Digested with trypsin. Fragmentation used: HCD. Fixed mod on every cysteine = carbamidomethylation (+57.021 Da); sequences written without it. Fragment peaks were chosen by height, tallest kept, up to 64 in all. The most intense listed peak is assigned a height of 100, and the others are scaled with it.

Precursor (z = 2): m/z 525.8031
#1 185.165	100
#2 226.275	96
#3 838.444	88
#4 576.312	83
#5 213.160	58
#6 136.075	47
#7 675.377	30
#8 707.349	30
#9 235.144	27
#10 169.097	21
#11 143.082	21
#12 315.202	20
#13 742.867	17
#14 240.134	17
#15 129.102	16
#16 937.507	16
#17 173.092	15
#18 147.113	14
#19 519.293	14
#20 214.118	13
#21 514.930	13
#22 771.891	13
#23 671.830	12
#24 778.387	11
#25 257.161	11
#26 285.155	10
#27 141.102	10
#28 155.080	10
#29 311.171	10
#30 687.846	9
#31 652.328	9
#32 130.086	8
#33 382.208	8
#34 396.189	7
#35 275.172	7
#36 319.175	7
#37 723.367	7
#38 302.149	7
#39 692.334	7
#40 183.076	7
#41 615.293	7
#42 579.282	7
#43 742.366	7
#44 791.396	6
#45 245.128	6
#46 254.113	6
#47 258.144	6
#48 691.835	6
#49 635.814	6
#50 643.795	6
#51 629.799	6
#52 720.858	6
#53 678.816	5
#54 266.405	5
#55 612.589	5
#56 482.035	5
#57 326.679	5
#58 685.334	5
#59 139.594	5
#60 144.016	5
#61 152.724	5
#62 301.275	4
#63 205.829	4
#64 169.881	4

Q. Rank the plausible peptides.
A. IVYVGPFQK
Confidence: very high, 99%
Close rivals: none

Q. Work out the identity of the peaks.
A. a2+ = 185.165, y7+ = 838.444, y5+ = 576.312, b2+ = 213.160, immonium Y = 136.075, y6+ = 675.377, y1-H2O+ = 129.102, y8+ = 937.507, y1+ = 147.113, y4+ = 519.293, y2-H2O+ = 257.161, GP internal = 155.080, y1-NH3+ = 130.086, y2+ = 275.172, GPF internal = 302.149, PF internal = 245.128, y2-NH3+ = 258.144

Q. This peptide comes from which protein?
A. Polyadenylate-binding protein (CHLRE_01g039300v5, A0A2K3E7A5, Chlamydomonas reinhardtii), residues 183 to 191.

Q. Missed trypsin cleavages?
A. The peptide contains none.